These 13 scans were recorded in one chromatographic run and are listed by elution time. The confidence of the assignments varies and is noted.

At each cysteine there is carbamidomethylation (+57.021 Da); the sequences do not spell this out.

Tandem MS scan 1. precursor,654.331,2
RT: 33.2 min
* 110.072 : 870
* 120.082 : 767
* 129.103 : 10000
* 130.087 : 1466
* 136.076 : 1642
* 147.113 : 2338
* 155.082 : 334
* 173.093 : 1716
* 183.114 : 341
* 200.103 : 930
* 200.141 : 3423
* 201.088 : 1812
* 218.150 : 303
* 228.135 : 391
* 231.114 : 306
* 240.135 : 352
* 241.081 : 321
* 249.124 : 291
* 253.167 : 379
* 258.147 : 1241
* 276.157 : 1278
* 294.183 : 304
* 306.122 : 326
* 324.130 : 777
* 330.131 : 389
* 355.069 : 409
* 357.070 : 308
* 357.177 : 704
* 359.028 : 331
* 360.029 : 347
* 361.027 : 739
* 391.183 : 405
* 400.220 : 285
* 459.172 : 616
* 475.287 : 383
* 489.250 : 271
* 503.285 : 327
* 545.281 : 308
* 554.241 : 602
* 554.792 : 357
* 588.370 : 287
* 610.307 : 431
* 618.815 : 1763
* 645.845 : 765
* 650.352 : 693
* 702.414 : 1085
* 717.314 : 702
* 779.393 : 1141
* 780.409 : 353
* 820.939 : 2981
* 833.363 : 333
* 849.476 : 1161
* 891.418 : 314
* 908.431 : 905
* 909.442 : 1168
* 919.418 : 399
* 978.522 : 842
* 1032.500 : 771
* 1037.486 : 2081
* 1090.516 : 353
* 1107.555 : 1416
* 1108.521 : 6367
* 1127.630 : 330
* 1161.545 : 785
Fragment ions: immonium F 120.082 | y1-18 129.103 | y1-17 130.087 | y1 147.113 | int AE-28 173.093 | b2-17 183.114 | b2 200.141 | int AE 201.088 | int NI 228.135 | b3-18 253.167 | y2-18 258.147 | y2 276.157 | int AEE 330.131 | int NIE 357.177 | b4 400.220 | int AEEE 459.172 | y4 503.285 | y10-17^2+ 610.307 | y10^2+ 618.815 | y5 650.352 | y6 779.393 | y7-17 891.418 | y7 908.431 | b8 919.418 | b9 1032.500 | y8 1037.486 | y9-18 1090.516 | y9 1108.521 | b10 1161.545
Assignment: AKAEEEFNIEK (prob. 99%)
Calculated mass: 1306.6405 Da | Neutral mass: 1306.647 Da | Order not shown by the fragments: none

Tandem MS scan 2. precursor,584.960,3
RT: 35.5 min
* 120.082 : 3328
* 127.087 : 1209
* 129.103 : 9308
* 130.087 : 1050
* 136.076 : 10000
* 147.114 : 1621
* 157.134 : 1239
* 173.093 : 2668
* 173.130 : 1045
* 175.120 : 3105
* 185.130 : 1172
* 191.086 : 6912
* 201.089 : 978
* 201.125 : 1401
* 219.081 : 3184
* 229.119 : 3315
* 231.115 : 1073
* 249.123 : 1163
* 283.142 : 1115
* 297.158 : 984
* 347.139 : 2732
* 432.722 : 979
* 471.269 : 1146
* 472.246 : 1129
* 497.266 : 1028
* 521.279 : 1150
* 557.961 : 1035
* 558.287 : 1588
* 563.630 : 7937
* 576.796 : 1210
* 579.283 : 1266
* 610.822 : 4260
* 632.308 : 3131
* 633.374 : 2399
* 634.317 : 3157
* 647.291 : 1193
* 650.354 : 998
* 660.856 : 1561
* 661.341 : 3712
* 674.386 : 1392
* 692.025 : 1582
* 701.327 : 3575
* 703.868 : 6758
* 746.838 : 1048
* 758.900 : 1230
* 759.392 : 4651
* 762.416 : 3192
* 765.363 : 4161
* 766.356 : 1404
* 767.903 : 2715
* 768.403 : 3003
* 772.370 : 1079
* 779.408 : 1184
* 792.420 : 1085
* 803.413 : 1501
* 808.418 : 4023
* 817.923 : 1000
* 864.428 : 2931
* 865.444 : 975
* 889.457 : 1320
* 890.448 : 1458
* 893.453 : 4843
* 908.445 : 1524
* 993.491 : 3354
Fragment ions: a2 191.086 | b2 219.081 | b3-64 283.142 | b3 347.139 | precursor-64^3+ 563.630 | precursor-17^3+ 579.283 | y11^2+ 610.822 | b6 632.308 | y6 633.374 | y13^2+ 703.868 | y14-18^2+ 758.900 | y14-17^2+ 759.392 | y7 762.416 | y14^2+ 767.903 | y14^2+ 13C 768.403 | y15^2+ 803.413 | y8 893.453
Assignment: M[Oxidation]AQSVVEVMEDSKGKV (prob. 90%)
Calculated mass: 1751.8434 Da | Neutral mass: 1751.858 Da | Order not shown by the fragments: S4-V5, E7-V8, D11-V16

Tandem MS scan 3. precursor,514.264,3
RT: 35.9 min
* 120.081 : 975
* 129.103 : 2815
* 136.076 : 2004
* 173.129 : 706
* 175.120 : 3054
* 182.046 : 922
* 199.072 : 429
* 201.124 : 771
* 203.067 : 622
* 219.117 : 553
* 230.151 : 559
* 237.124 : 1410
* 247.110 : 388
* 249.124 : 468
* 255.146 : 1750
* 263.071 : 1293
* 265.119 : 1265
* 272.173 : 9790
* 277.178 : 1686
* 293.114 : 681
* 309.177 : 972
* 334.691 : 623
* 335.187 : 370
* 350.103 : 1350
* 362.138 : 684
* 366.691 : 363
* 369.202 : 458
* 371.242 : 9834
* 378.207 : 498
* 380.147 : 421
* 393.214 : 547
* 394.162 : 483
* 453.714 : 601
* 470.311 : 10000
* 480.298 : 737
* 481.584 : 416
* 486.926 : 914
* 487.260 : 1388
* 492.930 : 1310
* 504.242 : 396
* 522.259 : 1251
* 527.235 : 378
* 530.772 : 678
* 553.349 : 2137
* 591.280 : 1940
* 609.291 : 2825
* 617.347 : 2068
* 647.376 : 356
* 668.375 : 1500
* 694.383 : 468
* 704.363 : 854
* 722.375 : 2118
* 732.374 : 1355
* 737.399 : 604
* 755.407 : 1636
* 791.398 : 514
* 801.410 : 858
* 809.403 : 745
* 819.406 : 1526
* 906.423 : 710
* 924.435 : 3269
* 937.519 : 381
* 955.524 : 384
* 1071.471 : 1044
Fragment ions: immonium Y 136.076 | int SL-28 173.129 | y1 175.120 | int SL 201.124 | int SD 203.067 | int M[Oxidation]V-28 219.117 | b2 230.151 | int TY-28 237.124 | int M[Oxidation]V 247.110 | y2-17 255.146 | int DM[Oxidation] 263.071 | int TY 265.119 | y2 272.173 | y5-64^2+ 277.178 | int YE 293.114 | y5^2+ 309.177 | y6-64^2+ 334.691 | int SDM[Oxidation] 350.103 | int DM[Oxidation]V 362.138 | y6^2+ 366.691 | y3 371.242 | int YES 380.147 | b3 393.214 | int TYE 394.162 | b8-18^2+ 453.714 | y4 470.311 | precursor-64^3+ 492.930 | b4-18 504.242 | b4 522.259 | b9-18^2+ 527.235 | y5-64 553.349 | b5-18 591.280 | b5 609.291 | y5 617.347 | y6-64 668.375 | a6 694.383 | b6-18 704.363 | b6 722.375 | y6 732.374 | y7-64 755.407 | b7-18 791.398 | b7 809.403 | y7 819.406 | b8-18 906.423 | b8 924.435 | y9-64 955.524 | b9 1071.471
Assignment: KTYESLSDM[Oxidation]VVPR (prob. 99%)
Calculated mass: 1539.7603 Da | Neutral mass: 1539.770 Da | Order not shown by the fragments: K1-T2

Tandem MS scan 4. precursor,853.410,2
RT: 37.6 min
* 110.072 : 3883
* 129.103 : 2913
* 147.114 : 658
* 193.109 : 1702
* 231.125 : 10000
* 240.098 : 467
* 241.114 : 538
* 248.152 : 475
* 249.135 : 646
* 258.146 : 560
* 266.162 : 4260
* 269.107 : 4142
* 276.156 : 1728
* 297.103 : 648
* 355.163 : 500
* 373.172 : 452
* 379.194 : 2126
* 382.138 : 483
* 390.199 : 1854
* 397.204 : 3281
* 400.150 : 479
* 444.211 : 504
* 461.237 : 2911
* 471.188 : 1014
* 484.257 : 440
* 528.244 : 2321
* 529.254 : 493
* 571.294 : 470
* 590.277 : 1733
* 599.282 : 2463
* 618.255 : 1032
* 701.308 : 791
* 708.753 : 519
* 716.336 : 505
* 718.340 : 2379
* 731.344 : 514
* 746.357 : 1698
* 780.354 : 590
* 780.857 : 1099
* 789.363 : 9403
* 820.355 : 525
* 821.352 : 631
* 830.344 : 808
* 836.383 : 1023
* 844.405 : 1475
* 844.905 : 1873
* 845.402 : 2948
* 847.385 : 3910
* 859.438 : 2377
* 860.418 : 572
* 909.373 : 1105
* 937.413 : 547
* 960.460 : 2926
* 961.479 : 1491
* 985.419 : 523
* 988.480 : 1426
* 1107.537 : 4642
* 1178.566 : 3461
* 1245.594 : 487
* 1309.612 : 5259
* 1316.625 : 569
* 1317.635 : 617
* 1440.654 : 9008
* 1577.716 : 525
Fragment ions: immonium H 110.072 | y1-18 129.103 | y1 147.114 | int HM-28 241.114 | b2-18 248.152 | b2-17 249.135 | y2-18 258.146 | b2 266.162 | int HM 269.107 | y2 276.156 | y3-17 373.172 | b3-18 379.194 | y3 390.199 | b3 397.204 | int HMM 400.150 | y4-17 444.211 | y4 461.237 | int HMMA 471.188 | b4 528.244 | y5 590.277 | b5 599.282 | y6-17 701.308 | y6 718.340 | b6 746.357 | b13^2+ 780.354 | y13-17^2+ 780.857 | y13^2+ 789.363 | precursor-18^2+ 844.405 | precursor-17^2+ 844.905 | precursor-17^2+ 13C 845.402 | y7 847.385 | b7 859.438 | y8 960.460 | b8 988.480 | y9 1107.537 | y10 1178.566 | b10 1245.594 | y11 1309.612 | b11 1316.625 | b11 13C 1317.635 | y12 1440.654 | y13 1577.716
Assignment: KHMMAFIEQEANEK (prob. 99%)
Calculated mass: 1704.7964 Da | Neutral mass: 1704.805 Da | Order not shown by the fragments: none

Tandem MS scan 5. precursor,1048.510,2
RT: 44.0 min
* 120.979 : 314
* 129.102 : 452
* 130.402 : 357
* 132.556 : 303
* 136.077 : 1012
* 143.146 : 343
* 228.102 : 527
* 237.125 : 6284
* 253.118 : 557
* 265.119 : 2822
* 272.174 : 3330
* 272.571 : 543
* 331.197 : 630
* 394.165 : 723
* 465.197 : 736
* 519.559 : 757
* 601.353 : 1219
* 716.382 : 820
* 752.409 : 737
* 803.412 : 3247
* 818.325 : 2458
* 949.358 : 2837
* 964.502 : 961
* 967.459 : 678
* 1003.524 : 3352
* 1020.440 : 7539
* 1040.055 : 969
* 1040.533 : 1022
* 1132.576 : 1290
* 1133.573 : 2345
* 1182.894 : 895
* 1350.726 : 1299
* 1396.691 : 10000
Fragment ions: immonium Y 136.077 | y2 272.174 | int TYE 394.165 | y5 601.353 | y6 716.382 | y7 803.412 | y9 1003.524 | y10 1132.576 | y12 1396.691
Assignment: [Acetyl]-SQWQKTYESLSDMVVPR (prob. 90%)
Calculated mass: 2095.0044 Da | Neutral mass: 2095.005 Da | Order not shown by the fragments: S1-K5, T6-Y7, S9-L10, M13-V15, P16-R17

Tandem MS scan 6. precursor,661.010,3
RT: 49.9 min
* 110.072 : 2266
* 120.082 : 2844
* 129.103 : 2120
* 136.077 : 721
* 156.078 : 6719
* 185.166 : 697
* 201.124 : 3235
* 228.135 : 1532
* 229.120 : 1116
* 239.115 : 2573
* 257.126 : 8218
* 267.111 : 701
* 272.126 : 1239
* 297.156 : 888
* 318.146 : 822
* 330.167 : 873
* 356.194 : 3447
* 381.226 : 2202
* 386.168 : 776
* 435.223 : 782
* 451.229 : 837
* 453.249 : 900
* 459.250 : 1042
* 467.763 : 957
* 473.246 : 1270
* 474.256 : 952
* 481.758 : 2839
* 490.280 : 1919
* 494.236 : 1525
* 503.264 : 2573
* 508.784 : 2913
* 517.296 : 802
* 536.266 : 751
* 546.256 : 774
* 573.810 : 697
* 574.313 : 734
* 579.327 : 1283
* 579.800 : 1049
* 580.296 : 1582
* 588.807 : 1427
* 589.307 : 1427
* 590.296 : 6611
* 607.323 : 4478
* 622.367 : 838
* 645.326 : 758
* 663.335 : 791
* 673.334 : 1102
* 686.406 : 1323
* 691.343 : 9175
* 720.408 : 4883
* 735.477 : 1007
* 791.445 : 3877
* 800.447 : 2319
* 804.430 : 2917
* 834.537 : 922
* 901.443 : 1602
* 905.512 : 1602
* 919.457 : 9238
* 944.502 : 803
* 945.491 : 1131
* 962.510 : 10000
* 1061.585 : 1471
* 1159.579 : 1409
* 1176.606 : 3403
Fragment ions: immonium H 110.072 | immonium F 120.082 | y1 156.078 | int VT 201.124 | b2 228.135 | int DL 229.120 | y2-18 239.115 | y2 257.126 | int EH 267.111 | int GVD 272.126 | int DLT 330.167 | y3 356.194 | int NGVD 386.168 | int TSFV 435.223 | y8-18^2+ 451.229 | b8^2+ 453.249 | b9-17^2+ 473.246 | b9^2+ 481.758 | b4 494.236 | y4 503.264 | a5 579.327 | b11-18^2+ 579.800 | b11-17^2+ 580.296 | b11^2+ 588.807 | b5-18 589.307 | y5 590.296 | b5 607.323 | y6-18 673.334 | y6 691.343 | b6 720.408 | b7 791.445 | y7 804.430 | y8-18 901.443 | y8 919.457 | b9-18 944.502 | b9-17 945.491 | b9 962.510 | b10 1061.585 | b11-17 1159.579 | b11 1176.606
Assignment: VQEHLLANGVDLTSFVTH as its M+1 isotope (prob. 90%)
Calculated mass: 1979.0112 Da | Neutral mass: 1980.008 Da (M+1 peak) | Order not shown by the fragments: V1-Q2, E3-H4

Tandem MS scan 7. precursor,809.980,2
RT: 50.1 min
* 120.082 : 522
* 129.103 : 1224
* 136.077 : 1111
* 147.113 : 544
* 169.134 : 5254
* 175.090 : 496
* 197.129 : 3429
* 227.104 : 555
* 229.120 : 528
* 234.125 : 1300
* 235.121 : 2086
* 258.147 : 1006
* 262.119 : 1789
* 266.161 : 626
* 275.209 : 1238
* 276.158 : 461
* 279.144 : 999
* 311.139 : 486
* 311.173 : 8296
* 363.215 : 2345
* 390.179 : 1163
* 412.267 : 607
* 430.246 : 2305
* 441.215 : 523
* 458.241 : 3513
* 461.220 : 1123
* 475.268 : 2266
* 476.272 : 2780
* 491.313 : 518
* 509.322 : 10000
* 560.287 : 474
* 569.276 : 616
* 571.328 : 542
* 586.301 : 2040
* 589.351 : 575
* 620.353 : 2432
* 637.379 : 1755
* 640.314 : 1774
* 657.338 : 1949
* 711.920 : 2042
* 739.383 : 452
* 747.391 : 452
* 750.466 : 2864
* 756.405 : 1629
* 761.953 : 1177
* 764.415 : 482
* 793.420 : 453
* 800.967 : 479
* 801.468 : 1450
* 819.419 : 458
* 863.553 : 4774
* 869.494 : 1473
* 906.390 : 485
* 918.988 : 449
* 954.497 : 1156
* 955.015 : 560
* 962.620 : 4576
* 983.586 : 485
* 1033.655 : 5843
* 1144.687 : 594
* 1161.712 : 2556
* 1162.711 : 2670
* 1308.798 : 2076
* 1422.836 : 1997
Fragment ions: immonium F 120.082 | y1-18 129.103 | y1 147.113 | a2 169.134 | b2 197.129 | int NF-28 234.125 | int PH 235.121 | int NF 262.119 | int HK 266.161 | y2 275.209 | b3 311.173 | int PHK 363.215 | int NFQ 390.179 | y3 412.267 | a4 430.246 | b4-17 441.215 | b4 458.241 | int NFQA 461.220 | y4-18 491.313 | y4 509.322 | b5-17 569.276 | b5 586.301 | y5-17 620.353 | y5 637.379 | b6-17 640.314 | b6 657.338 | y12^2+ 711.920 | b7-17 739.383 | y6 750.466 | b7 756.405 | precursor-18^2+ 800.967 | precursor-17^2+ 801.468 | y7 863.553 | b8 869.494 | y8 962.620 | y9 1033.655 | y10-17 1144.687 | y10 1161.712 | y10 13C 1162.711 | y12 1422.836
Assignment: PVNFQAVLLQPHKK (prob. 99%)
Calculated mass: 1617.9355 Da | Neutral mass: 1617.945 Da | Order not shown by the fragments: P1-V2

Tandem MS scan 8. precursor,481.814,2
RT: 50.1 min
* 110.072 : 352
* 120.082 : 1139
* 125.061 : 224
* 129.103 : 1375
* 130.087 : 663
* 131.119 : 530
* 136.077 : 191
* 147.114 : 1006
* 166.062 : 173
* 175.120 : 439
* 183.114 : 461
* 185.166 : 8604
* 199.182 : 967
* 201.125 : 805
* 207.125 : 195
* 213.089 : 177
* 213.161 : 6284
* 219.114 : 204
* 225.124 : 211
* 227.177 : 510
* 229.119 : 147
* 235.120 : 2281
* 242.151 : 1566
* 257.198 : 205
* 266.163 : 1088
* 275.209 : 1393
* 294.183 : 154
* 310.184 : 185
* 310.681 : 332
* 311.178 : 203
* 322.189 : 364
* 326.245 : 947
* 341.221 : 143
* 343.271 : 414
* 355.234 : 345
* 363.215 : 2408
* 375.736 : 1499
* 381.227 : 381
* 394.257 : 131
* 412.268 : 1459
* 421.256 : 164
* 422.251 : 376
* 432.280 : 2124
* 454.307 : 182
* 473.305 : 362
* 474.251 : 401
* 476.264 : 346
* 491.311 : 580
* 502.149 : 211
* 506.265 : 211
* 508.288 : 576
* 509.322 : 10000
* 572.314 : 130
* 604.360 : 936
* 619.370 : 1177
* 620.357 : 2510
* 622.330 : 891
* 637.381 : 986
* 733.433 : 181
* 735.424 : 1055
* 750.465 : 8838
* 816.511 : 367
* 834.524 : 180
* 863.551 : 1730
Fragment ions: immonium H 110.072 | y1-18 129.103 | y1-17 130.087 | y1 147.114 | a2 185.166 | int LL-28 199.182 | int PH-28 207.125 | b2 213.161 | int LL 227.177 | int PH 235.120 | int LQ 242.151 | y2-18 257.198 | int HK 266.163 | y2 275.209 | y5-17^2+ 310.681 | b3 326.245 | int LLQ 355.234 | int PHK 363.215 | y6^2+ 375.736 | y3-18 394.257 | y3 412.268 | y7^2+ 432.280 | b4 454.307 | int LQPH 476.264 | y4-18 491.311 | y4 509.322 | y5-17 620.357 | y5 637.381 | y6-17 733.433 | y6 750.465 | b7 816.511 | y7 863.551
Assignment: VLLQPHKK (prob. 99%)
Calculated mass: 961.6073 Da | Neutral mass: 961.613 Da | Order not shown by the fragments: none

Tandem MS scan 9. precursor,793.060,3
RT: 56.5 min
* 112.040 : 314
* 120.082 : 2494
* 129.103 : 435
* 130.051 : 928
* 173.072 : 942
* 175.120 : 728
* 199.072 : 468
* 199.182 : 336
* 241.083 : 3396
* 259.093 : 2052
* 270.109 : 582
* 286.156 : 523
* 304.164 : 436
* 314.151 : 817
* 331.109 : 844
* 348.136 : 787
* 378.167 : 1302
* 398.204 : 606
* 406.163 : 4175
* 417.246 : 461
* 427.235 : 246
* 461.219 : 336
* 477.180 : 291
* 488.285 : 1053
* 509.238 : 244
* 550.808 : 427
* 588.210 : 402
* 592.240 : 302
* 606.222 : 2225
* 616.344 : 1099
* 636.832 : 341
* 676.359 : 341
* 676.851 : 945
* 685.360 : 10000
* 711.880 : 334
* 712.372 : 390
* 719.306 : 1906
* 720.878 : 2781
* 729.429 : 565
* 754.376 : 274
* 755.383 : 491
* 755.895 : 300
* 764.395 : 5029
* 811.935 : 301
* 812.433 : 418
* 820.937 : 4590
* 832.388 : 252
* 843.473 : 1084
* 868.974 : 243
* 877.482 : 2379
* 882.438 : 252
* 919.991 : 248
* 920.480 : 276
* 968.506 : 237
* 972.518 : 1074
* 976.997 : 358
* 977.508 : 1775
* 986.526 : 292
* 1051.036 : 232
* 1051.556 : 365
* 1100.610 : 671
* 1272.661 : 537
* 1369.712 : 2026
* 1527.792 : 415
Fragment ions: immonium F 120.082 | b2-18 241.083 | b2 259.093 | a3 378.167 | b3 406.163 | y12-18^2+ 676.359 | y12^2+ 685.360 | y13-18^2+ 711.880 | y13^2+ 720.878 | y14-18^2+ 755.383 | y14^2+ 764.395 | b7-18 832.388 | y18-18^2+ 977.508 | y19-18^2+ 1051.036 | y12 1369.712 | y14 1527.792
Assignment: EEFSFIPSAALDLLDHMLTLD (prob. 55%); or EEFSFPISAALDLLDHMLTLD (prob. 10%)
Two adjacent residues could be the other way round.
Neutral mass: 2376.158 Da

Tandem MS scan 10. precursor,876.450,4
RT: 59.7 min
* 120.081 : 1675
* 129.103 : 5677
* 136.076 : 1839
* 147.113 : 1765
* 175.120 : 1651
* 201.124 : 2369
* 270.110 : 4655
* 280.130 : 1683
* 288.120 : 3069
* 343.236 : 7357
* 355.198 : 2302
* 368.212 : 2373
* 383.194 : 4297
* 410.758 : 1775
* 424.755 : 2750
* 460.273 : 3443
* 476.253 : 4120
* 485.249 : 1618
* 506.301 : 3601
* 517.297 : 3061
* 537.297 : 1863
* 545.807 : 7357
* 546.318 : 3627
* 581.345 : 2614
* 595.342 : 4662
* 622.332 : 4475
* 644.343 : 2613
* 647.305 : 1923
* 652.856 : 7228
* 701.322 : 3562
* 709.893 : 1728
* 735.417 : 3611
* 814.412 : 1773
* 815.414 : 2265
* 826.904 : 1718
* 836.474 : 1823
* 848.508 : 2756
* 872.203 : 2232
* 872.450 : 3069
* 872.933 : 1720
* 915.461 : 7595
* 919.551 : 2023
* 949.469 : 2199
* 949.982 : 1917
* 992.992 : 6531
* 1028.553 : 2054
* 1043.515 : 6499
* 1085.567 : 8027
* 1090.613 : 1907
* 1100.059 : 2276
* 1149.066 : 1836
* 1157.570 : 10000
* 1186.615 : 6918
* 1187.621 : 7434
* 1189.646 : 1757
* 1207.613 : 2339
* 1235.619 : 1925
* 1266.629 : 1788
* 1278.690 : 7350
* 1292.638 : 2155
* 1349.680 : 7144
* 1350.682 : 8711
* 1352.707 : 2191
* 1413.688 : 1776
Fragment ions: immonium F 120.081 | y1-18 129.103 | immonium Y 136.076 | y1 147.113 | int VT 201.124 | y3 343.236 | b6^2+ 368.212 | b7^2+ 424.755 | b8^2+ 460.273 | y8^2+ 476.253 | y4 506.301 | b9^2+ 517.297 | b10-17^2+ 537.297 | b10^2+ 545.807 | b11^2+ 595.342 | b5 622.332 | b12-17^2+ 644.343 | b12^2+ 652.856 | b6 735.417 | y7 836.474 | b7 848.508 | precursor-17^4+ 872.203 | precursor-17^4+ 13C 872.450 | b8 919.551 | y15^2+ 949.469 | y16^2+ 992.992 | y17^2+ 1043.515 | b10 1090.613 | y18^2+ 1100.059 | y19-17^2+ 1149.066 | y19^2+ 1157.570 | y21^2+ 1235.619 | y10 1266.629 | y22^2+ 1292.638 | y11 1413.688
Assignment: KVQEHLLANGVDLTSFVTHFEWDMAKYPVK (prob. 90%)
Calculated mass: 3501.7755 Da | Neutral mass: 3501.771 Da | Order not shown by the fragments: K1-H5, F16-H19, E21-W22, M24-K26, P28-V29
Probable co-eluting peptide: EASIYTGITLSEYFR, 2+, precursor 875.44. Ions: y1 175.120 | b3 288.120 | y6 814.412 | y7 915.461 | y8 1028.553 | y9 1085.567 | y10 1186.615 | y11 1349.680

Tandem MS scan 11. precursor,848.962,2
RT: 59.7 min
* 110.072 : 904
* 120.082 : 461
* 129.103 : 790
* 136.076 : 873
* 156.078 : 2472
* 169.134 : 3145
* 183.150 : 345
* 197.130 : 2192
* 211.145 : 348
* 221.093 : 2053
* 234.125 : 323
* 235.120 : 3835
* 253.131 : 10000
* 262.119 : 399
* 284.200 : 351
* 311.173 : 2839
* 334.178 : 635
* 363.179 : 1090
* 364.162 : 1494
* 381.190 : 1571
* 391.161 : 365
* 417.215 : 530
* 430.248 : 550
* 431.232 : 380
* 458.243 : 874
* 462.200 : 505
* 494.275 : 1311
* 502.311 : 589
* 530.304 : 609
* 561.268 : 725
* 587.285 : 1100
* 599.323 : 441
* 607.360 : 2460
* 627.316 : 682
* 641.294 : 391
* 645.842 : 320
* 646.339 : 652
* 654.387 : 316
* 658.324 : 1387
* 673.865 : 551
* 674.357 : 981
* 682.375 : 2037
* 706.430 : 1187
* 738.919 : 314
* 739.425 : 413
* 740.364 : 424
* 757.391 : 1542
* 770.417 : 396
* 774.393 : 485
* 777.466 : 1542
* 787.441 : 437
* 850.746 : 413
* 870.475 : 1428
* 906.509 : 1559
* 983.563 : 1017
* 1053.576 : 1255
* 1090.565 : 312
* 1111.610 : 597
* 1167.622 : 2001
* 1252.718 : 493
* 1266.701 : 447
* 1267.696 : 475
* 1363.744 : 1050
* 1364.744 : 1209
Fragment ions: immonium H 110.072 | immonium F 120.082 | immonium Y 136.076 | y1 156.078 | int PV-28 169.134 | int LP-28 183.150 | int PV 197.130 | int LP 211.145 | b2 221.093 | int NF-28 234.125 | y2-18 235.120 | y2 253.131 | int NF 262.119 | int AVL 284.200 | int PVN 311.173 | b3 334.178 | y3-18 363.179 | y3-17 364.162 | y3 381.190 | int NFQ[Deamidated] 391.161 | b4 431.232 | int PVNF 458.243 | int NFQ[Deamidated]A 462.200 | y4 494.275 | b5 530.304 | int PVNFQ[Deamidated] 587.285 | y5 607.360 | b6-17 627.316 | int PVNFQ[Deamidated]A 658.324 | y12-17^2+ 673.865 | y12^2+ 682.375 | y6 706.430 | y13^2+ 738.919 | y13^2+ 13C 739.425 | b7-17 774.393 | y7 777.466 | y8 906.509 | y9 1053.576 | b10 1090.565 | y10 1167.622 | y11 1266.701 | y11 13C 1267.696 | y12 1363.744 | y12 13C 1364.744
Assignment: YGLPVNFQ[Deamidated]AVLLQPH (prob. 99%)
Calculated mass: 1695.8984 Da | Neutral mass: 1695.909 Da | Order not shown by the fragments: Y1-G2

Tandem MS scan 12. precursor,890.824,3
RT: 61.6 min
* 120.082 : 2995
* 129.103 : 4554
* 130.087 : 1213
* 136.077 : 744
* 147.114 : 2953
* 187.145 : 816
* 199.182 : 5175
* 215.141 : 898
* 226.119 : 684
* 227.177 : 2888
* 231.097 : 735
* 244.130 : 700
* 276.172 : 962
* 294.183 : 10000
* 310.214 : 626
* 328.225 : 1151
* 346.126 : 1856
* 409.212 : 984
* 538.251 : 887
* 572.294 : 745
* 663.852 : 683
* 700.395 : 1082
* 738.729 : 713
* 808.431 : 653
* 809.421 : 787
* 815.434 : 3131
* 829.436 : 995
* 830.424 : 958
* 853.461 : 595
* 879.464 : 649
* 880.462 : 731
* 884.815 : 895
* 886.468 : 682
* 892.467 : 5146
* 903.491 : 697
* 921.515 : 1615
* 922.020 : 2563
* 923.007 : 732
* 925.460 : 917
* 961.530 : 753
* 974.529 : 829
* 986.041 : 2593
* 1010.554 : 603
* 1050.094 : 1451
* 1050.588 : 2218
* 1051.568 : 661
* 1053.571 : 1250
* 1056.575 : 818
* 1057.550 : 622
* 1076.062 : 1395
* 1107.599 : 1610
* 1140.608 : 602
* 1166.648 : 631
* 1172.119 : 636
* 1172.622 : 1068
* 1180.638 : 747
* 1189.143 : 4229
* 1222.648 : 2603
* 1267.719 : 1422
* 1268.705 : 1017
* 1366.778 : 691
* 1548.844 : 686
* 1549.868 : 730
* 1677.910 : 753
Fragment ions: immonium F 120.082 | a2 199.182 | b2 227.177 | b3-18 310.214 | b3 328.225 | int TED 346.126 | b5 572.294 | b6 700.395 | y21^3+ 815.434 | b7 829.436 | precursor-18^3+ 884.815 | b8 886.468 | y16^2+ 921.515 | y16^2+ 13C 922.020 | b9-18 925.460 | y17^2+ 986.041 | y18^2+ 1050.094 | y18^2+ 13C 1050.588 | y8 1053.571 | b10 1056.575 | y19^2+ 1107.599 | y9 1166.648 | y20^2+ 1172.119 | y20^2+ 13C 1172.622 | y21^2+ 1222.648 | y10 1267.719 | y11 1366.778
Assignment: LITEDKEGGLFTVTLFRKVIEDF (prob. 99%)
Calculated mass: 2669.4316 Da | Neutral mass: 2669.450 Da | Order not shown by the fragments: G9-L10, F11-T12, F16-F23

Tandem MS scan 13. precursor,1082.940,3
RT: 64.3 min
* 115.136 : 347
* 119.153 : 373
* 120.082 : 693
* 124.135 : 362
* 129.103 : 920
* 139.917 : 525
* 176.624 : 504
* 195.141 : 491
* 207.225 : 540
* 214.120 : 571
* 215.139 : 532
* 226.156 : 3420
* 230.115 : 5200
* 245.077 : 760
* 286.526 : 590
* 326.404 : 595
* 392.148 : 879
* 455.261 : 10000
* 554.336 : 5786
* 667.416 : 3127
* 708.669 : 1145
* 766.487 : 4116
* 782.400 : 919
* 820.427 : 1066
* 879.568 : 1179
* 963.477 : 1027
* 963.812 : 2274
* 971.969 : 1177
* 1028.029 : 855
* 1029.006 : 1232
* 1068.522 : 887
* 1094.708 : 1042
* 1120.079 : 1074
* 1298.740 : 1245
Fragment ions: immonium F 120.082 | b2 215.139 | int PK 226.156 | y2 230.115 | int ED 245.077 | int EDF 392.148 | y4 455.261 | y5 554.336 | y6 667.416 | y7 766.487 | y8 879.568 | b18^2+ 1028.029
Assignment: TLSDIVSKEDFVLDSEYLVTLLVIVPKPN (prob. 90%)
Calculated mass: 3245.7687 Da | Neutral mass: 3245.798 Da | Order not shown by the fragments: T1-L2, S3-L18, V19-L21, P26-K27, P28-N29

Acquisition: The biological source of the sample is Homo sapiens. Fragmentation was done with HCD.